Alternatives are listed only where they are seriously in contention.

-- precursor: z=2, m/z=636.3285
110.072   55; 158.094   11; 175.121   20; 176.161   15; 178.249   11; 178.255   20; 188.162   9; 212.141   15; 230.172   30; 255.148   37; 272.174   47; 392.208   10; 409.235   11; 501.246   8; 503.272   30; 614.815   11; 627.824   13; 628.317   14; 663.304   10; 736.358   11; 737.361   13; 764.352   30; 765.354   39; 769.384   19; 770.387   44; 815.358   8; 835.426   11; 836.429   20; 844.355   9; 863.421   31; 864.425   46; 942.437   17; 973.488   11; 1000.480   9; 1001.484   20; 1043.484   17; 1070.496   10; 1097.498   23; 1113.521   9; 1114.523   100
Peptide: (tmt)-TGDC(cam)TVHPR (secure)
Formula: C49[13C]4H87N16[15N]O17S | Precursor mass error: +10.5 ppm | Explained intensity: 42% | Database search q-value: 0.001 | Source protein: Reductive dehalogenase (Dhaf_0713, B8FVZ1) | Location: 302-310 | Species: Desulfitobacterium hafniense | Measured neutral mass: 1270.642 Da
Annotation:
- 110.072: Imm-H
- 158.094: y(1)-NH3
- 175.121: y(1)
- 230.172: intact tag
- 255.148: y(2)-NH3
- 272.174: y(2)
- 392.208: y(3)-NH3
- 409.235: y(3)
- 503.272: b(3)
- 663.304: b(4)
- 736.358: a(5)
- 764.352: b(5)
- 769.384: y(6)
- 835.426: a(6)
- 863.421: b(6)
- 1000.480: b(7)

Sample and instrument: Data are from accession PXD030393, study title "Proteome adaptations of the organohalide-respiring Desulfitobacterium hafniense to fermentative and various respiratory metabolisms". Species: Desulfitobacterium hafniense DCB-2. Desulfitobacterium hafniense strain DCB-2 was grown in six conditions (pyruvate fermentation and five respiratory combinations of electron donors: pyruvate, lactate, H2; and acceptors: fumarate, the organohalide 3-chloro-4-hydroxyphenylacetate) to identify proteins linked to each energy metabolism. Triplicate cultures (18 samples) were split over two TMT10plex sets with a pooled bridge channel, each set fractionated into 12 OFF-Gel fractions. Enzyme used for proteolysis: trypsin. Note that the data were acquired on Orbitrap Fusion Lumos with HCD fragmentation.